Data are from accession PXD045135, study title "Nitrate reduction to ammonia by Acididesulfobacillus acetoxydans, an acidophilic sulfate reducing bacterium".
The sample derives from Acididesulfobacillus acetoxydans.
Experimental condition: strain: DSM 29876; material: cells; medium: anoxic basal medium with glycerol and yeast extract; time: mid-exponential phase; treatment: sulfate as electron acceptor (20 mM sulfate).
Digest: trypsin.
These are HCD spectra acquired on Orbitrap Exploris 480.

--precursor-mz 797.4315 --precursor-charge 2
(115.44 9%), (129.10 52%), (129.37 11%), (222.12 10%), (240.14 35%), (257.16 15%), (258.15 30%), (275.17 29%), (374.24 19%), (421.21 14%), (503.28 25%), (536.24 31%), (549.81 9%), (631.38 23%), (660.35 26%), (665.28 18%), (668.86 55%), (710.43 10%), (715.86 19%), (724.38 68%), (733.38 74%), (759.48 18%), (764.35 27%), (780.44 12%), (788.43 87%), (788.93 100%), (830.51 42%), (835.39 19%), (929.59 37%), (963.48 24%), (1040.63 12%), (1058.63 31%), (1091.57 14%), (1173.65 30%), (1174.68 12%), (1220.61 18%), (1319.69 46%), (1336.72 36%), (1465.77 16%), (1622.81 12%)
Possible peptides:
  KEYDEVAKKEVQK, probability 99%
Mods: none | Calculated mass: 1592.8410 Da | Mass error: +4.7 ppm | Share of listed intensity explained: 92% | Bonds covered: 12 of 12 | Source protein: PrkA serine protein kinase C-terminal domain (DEACI_1900, A0A8S0XBH5) | Location: 468-480 | Measured neutral mass: 1592.848 Da | Order taken from the database: none
Peak annotations:
y1-H2O: 129.10
b2-H2O: 240.14
y2-H2O: 257.16
b2: 258.15
y2: 275.17
y3: 374.24
b3: 421.21
y4: 503.28
b4: 536.24
y5: 631.38
b11^2: 660.35
b5: 665.28
y11^2: 668.86
b12-NH3^2: 715.86
b12^2: 724.38
y12^2: 733.38
y6: 759.48
b6: 764.35
parent-H2O^2: 788.43
parent-NH3^2: 788.93
y7: 830.51
b7: 835.39
y8: 929.59
b8: 963.48
y9: 1058.63
b9: 1091.57
y10: 1173.65
b10: 1220.61
b11: 1319.69
y11: 1336.72
y12: 1465.77